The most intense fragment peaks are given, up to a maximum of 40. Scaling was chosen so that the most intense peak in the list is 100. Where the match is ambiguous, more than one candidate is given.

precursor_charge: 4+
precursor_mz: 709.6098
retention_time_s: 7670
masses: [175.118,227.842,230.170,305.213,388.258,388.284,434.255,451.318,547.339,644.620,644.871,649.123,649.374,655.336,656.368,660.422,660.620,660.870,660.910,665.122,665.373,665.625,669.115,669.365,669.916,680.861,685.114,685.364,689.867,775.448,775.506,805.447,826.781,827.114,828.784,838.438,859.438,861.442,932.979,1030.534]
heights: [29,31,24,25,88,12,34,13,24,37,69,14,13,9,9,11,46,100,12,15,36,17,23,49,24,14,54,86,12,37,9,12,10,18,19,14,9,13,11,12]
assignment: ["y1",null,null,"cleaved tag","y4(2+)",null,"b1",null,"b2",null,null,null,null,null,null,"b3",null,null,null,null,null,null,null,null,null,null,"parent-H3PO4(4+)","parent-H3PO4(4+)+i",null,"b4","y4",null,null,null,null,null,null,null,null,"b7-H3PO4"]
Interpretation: (tmtpro)-EIIDAS(ph)DK(tmtpro)EGM(ox)S(ph)PAK(tmtpro)R
Reliability: highly likely, 90%
Monoisotopic mass: 2834.4108 Da; Error: -0.3 ppm; Intensity explained: 37%; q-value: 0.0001; Species: Homo sapiens; Observed mass: 2834.410 Da; Order not shown by the fragments: A5-S12, P13-K15

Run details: Origin (species): Homo sapiens. Experimental condition: method: TMTpro 18-plex, Orbitrap HCD MS2. The peptides come from proteins digested with trypsin. The technique used to fragment the peptides was HCD.